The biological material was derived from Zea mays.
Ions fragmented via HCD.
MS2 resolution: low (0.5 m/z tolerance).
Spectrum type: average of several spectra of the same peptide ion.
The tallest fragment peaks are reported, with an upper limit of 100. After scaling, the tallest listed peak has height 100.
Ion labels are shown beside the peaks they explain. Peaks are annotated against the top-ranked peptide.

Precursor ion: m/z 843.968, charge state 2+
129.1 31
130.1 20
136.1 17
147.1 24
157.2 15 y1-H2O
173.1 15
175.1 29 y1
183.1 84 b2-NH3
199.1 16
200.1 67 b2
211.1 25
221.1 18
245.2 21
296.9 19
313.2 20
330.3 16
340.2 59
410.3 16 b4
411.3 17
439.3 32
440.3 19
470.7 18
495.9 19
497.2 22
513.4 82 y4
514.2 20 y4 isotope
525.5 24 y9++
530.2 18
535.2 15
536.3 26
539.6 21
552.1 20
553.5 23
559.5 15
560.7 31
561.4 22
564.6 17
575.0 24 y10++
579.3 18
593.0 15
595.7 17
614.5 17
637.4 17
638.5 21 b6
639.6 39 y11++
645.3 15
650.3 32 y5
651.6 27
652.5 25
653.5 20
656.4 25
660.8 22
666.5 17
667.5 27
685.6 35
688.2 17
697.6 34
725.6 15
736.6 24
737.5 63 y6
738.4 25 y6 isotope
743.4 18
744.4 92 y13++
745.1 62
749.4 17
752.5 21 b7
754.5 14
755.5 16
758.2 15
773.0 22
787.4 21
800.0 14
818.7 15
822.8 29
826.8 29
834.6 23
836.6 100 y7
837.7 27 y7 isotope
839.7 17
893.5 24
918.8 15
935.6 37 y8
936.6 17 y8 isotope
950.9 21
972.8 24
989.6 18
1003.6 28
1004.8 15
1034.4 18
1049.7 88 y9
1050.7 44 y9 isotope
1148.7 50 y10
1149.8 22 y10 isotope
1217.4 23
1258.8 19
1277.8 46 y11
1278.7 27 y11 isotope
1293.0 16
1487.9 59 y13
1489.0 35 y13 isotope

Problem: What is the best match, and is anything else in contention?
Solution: AQPIEVNVVSHPIQR
Certainty: almost certain